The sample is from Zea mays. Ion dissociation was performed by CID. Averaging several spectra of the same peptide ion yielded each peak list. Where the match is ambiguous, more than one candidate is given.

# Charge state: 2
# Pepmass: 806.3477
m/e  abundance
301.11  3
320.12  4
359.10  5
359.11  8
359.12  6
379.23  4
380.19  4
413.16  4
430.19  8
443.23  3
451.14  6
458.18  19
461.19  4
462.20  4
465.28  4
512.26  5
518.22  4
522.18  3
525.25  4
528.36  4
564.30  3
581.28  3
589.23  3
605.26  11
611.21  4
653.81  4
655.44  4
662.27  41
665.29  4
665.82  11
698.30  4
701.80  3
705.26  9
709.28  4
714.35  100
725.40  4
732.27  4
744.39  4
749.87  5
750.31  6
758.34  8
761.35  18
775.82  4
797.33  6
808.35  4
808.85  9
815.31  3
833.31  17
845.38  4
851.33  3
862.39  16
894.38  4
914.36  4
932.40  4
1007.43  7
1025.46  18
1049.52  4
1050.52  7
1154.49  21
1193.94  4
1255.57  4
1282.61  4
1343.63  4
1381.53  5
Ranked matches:
- DGDAVEYTVGSGNDGR, probability 99%
Chemical formula: C64H98N20O29 | Theoretical neutral mass: 1610.6809 Da | Intensity explained: 43% | Bond coverage: 9 of 15 | Residues the ladder does not order: D1-A4, N13-R16
Peaks accounted for:
* 461.19 = y4+
* 518.22 = y5+
* 605.26 = y6+
* 662.27 = y7+
* 761.35 = y8+
* 862.39 = y9+
* 1025.46 = y10+
* 1154.49 = y11+
* 359.12 = b4+
* 458.18 = b5+
* 750.31 = b7+
* 851.33 = b8+
* 1007.43 = b10+
* 845.38 = y9-NH3+
* 653.81 = y13-H2O++
* 732.27 = b7-H2O+
* 833.31 = b8-H2O+
* 932.40 = b9-H2O+
* 430.19 = a5+
* 797.33 = p-H2O++